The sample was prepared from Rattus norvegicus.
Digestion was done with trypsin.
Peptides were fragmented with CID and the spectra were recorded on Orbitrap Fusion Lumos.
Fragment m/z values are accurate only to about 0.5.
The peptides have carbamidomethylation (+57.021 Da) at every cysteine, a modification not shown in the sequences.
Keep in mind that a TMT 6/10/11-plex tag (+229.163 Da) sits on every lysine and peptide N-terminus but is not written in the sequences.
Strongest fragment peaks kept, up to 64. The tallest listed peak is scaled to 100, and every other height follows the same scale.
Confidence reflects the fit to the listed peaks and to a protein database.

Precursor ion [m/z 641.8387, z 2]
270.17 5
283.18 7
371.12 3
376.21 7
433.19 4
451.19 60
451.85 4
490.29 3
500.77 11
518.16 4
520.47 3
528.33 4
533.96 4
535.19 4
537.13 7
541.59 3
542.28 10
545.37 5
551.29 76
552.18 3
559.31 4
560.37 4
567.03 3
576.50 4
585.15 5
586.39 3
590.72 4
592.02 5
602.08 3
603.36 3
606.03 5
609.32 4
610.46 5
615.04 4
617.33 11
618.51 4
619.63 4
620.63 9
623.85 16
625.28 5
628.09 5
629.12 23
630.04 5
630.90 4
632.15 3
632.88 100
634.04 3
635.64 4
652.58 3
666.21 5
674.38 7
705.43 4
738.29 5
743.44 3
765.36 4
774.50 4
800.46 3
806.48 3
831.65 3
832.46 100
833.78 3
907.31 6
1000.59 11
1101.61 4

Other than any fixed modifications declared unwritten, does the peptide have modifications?
No modification to report.

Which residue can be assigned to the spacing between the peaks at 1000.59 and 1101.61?
They sit 101.02 apart, and that matches threonine (T) (residue mass 101.05).

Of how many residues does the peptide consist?
It contains 10 residues.

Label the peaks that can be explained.
283.18: y2 +TY
451.19: y4 +PA
609.32: y6 +GT
738.29: y7 +E
545.37: b3 +TTL
674.38: b4 +E
832.46: b6 +GT
1000.59: b8 +PA
1101.61: b9 +T
433.19: y4-H2O
632.88: precursor-H2O++

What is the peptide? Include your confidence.
TTLEGTPATY, 99%

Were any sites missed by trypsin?
Zero missed sites.

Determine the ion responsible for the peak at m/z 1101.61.
The ion b9 accounts for m/z 1101.61: the first 9 residues (TTLEGTPAT), charge 1+.